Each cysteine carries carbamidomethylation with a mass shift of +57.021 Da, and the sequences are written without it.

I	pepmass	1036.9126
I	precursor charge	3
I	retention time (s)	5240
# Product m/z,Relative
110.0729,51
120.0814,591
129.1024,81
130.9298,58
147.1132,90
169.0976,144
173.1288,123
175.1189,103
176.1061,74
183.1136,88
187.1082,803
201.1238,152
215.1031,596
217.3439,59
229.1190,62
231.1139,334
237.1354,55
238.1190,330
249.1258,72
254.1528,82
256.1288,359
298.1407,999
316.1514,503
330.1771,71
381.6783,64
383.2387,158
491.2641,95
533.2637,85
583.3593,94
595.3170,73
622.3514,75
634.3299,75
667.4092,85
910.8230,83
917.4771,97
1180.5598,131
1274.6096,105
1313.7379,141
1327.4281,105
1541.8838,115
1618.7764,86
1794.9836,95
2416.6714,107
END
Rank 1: DVTLPASIASISEGIIDLSSITDKVTVHVK
Conf.: tentative
Neutral mass: 3107.716 Da
What each peak is: 298.1407 b3-H2O, 187.1082 a2, 215.1031 b2, 316.1514 b3, 256.1288 PAS internal, 238.1190 PAS-H2O internal, 383.2387 y3, 201.1238 VT internal, 169.0976 PA internal, 1313.7379 y12, 173.1288 VT-CO internal, 583.3593 y5, 147.1132 y1, 183.1136 VT-H2O internal, 129.1024 y1-H2O, 229.1190 ID internal, 237.1354 VH internal, 110.0729 Imm-H

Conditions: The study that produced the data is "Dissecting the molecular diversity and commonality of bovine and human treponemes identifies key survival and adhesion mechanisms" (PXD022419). Conditions of this sample: material: cell pellet. Peptides were produced with trypsin as the protease. The measurements were made on Q Exactive.